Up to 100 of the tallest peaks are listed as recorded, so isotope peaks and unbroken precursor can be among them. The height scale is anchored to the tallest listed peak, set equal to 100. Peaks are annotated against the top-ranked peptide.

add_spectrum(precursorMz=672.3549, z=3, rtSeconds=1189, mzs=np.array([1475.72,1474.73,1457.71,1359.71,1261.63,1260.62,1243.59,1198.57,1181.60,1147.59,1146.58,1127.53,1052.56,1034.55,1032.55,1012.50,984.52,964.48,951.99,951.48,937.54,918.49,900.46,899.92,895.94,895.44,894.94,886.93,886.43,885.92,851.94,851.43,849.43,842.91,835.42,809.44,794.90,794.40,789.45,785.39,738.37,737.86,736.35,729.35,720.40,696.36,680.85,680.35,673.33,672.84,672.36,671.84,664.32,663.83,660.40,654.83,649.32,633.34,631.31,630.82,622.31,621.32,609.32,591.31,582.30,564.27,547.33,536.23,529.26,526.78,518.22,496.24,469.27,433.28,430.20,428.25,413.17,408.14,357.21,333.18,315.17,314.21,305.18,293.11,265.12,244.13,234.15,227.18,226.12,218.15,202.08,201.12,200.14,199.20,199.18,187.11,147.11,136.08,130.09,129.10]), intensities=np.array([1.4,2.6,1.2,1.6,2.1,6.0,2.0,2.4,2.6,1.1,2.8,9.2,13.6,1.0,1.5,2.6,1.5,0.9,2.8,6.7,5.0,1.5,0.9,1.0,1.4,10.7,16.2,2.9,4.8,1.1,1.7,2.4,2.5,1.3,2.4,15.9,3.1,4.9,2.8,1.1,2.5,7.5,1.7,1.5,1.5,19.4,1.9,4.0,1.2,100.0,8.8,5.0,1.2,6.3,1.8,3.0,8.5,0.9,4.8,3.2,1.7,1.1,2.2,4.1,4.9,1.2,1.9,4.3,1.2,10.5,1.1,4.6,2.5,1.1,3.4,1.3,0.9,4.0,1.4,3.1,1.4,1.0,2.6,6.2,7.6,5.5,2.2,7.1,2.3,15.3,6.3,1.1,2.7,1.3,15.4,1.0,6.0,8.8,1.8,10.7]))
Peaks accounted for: y1 = 147.11, y2 = 234.15, y3 = 305.18, y4 = 433.28, y5 = 547.33, y6 = 660.40, y7 = 789.45, y8 = 918.49, y10 = 1146.58, y11 = 1260.62, y11^2 = 630.82, y12^2 = 680.35, y13 = 1474.73, y13^2 = 737.86, y14^2 = 794.40, y15^2 = 851.43, y16^2 = 894.94, y17^2 = 951.48, b2 = 227.18, b3 = 314.21, b4 = 428.25, y1-H2O = 129.10, y1-NH3 = 130.09, y11-NH3 = 1243.59, y13-NH3^2 = 729.35, y14-H2O^2 = 785.39, y15-NH3^2 = 842.91, y16-NH3^2 = 886.43, a2 = 199.18, int LSN = 315.17, int SNID = 430.20, y12^2 iso1 = 680.85, y13^2 iso1 = 738.37, y16-NH3^2 iso1 = 886.93, y16^2 iso1 = 895.44, y16^2 iso2 = 895.94, y17^2 iso1 = 951.99, y10 iso1 = 1147.59, y11 iso1 = 1261.63, y13 iso1 = 1475.72
Ranking:
  ILSNIDVNNNEELNKASK	secure, 99%
Monoisotopic mass: 2014.0331 Da; Mass error: +4.8 ppm; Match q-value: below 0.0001; Source protein: Phosphoenolpyruvate synthase (ppsA, Q6LY97); Protein's organism: Methanococcus maripaludis
Likely interfering peptide: YEDKISLYDAK, 2+, precursor 672.84. Ions: y2 = 218.15, b2 = 293.11, y3 = 333.18, b3 = 408.14, y4 = 496.24, b4 = 536.23, y5 = 609.32, b5 = 649.32, y6 = 696.36, b6 = 736.35, y7 = 809.44, b7 = 849.43, y8 = 937.54, b8 = 1012.50, y9 = 1052.56, b9 = 1127.53, y10 = 1181.60, b10 = 1198.57

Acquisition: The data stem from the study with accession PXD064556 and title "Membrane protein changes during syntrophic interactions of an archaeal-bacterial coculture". The study covers Nitratidesulfovibrio vulgaris str. Hildenborough and Methanococcus maripaludis S2. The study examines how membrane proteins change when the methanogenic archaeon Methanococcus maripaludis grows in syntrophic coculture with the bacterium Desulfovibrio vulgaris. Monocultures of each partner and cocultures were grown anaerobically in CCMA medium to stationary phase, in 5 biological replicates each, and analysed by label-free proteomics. Sample conditions: treatment: monoculture; material: whole cells; medium: CCMA medium, anaerobic, 37 °C; time: stationary phase. Enzymatic digestion was performed using trypsin. Spectra were recorded on Orbitrap Exploris 480 using HCD fragmentation.